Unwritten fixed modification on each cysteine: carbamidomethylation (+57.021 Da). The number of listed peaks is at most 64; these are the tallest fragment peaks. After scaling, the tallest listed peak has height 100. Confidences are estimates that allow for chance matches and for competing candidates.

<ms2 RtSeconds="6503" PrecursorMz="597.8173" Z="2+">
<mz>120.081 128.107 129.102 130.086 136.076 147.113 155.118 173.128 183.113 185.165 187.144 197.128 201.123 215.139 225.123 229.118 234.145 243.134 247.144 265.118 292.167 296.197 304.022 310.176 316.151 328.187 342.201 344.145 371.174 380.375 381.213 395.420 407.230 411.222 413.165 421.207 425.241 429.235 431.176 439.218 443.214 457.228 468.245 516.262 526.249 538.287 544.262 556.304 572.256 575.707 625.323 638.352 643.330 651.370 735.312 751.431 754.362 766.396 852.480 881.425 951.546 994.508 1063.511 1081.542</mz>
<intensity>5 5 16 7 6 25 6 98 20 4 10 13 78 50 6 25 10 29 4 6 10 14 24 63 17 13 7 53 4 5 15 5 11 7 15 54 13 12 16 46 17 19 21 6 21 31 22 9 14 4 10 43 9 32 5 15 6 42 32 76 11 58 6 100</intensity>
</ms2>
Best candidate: ISLDDLVEYK (prob. 99%)
Formula: C54H87N11O19; Calculated mass: 1193.6180 Da; Bond coverage: 9 of 9; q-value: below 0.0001; Order taken from the database: none
What each peak is:
  129.10 y1-H2O
  130.09 y1-NH3
  136.08 Y immonium
  147.11 y1
  173.13 a2
  183.11 b2-H2O
  201.12 b2
  229.12 int(LD)
  292.17 y2-H2O
  296.20 b3-H2O
  310.18 y2
  316.15 int(SLD)
  328.19 int(DLV)
  342.20 int(LVE)
  344.15 int(LDD)
  411.22 b4-H2O
  421.21 y3-H2O
  429.24 b4
  431.18 int(SLDD)
  439.22 y3
  443.21 int(DDLV)
  457.23 int(LDDL)
  526.25 b5-H2O
  538.29 y4
  544.26 b5
  651.37 y5
  766.40 y6
  881.43 y7
  994.51 y8
  1081.54 y9

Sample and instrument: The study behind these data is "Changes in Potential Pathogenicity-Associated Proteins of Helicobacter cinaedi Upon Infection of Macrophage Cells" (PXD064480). The sample under study is from Helicobacter cinaedi CCUG 18818 = ATCC BAA-847. Sample details: strain: ATCC BAA-847. Protein cleavage by trypsin. Instrument = Q Exactive HF.